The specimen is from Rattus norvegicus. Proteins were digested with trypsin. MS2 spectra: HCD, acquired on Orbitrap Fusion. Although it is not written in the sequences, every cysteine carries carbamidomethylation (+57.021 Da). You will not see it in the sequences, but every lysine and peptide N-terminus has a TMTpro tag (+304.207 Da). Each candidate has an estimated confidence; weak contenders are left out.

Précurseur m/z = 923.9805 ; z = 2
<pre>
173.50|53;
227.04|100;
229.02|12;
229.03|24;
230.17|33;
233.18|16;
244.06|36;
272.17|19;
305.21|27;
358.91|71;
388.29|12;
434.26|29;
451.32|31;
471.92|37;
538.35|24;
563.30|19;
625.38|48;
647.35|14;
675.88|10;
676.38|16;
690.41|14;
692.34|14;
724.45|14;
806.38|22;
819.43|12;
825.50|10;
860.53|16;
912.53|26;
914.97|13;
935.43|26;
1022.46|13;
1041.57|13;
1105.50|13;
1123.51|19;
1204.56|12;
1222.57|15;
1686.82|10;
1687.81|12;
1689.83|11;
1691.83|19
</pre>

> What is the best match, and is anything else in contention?
#1 EEENESTVSSK, 99%

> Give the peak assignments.
305.21: intact tag, 434.26: b1, 451.32: y1, 538.35: y2, 563.30: b2, 625.38: y3, 692.34: b3, 724.45: y4, 806.38: b4, 825.50: y5, 912.53: y6, 914.97: parent-H2O^2, 935.43: b5, 1022.46: b6, 1041.57: y7, 1105.50: b7-H2O, 1123.51: b7, 1204.56: b8-H2O, 1222.57: b8

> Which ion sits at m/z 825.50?
The peak at m/z 825.50 is y5: the last 5 residues (TVSSK), charge 1+.

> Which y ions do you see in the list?
y1, y2, y3, y4, y5, y6 and y7.